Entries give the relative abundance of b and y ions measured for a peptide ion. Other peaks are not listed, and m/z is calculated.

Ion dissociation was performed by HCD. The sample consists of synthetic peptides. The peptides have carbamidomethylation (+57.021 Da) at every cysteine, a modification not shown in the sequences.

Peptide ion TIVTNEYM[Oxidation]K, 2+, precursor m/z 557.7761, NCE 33
147.113 20 y1
215.139 100 b2
294.148 29 y2
314.207 10 b3
415.255 1 b4
457.212 21 y3
586.254 8 y4
700.297 26 y5
801.345 59 y6
900.413 88 y7

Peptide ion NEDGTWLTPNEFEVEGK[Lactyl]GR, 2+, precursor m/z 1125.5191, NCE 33
175.119 18 y1
232.140 3 y2
244.093 12 b2
359.120 6 b3
416.141 2 b4
489.278 13 y4
517.189 4 b5
618.321 7 y5
667.323 3 y11 2+
717.389 8 y6
846.432 8 y7
993.500 10 y8
1122.543 4 y9
1236.585 4 y10
1333.638 100 y11
1434.686 42 y12
1547.770 23 y13
1733.849 6 y14

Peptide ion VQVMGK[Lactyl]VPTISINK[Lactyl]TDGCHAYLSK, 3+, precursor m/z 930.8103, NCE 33
147.113 21 y1
228.134 100 b2
234.145 26 y2
327.203 34 b3
347.229 15 y3
510.292 10 y4
581.329 8 y5
715.381 7 b6
718.388 8 y6
1346.178 7 y23 2+

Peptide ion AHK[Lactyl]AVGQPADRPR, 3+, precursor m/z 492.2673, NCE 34
175.119 8 y1
209.103 75 b2
214.640 12 y3 2+
272.154 7 y4 2+
272.172 10 y2
356.198 14 y6 2+
409.219 27 b3
420.228 2 y7 2+
428.273 17 y3
448.738 14 y8 2+
480.257 5 b4
498.273 15 y9 2+
533.791 60 y10 2+
633.849 100 y11 2+
711.390 15 y6
896.470 3 y8
995.538 5 y9

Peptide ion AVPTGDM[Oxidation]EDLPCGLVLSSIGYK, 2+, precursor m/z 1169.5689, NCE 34
147.113 29 y1
171.113 38 b2
268.166 10 b3
310.176 24 y2
367.198 98 y3
480.282 28 y4
567.314 58 y5
654.346 91 y6
767.430 100 y7
866.498 48 y8
1036.604 36 y10
1045.451 21 b10
1359.556 26 b13
1571.708 13 b15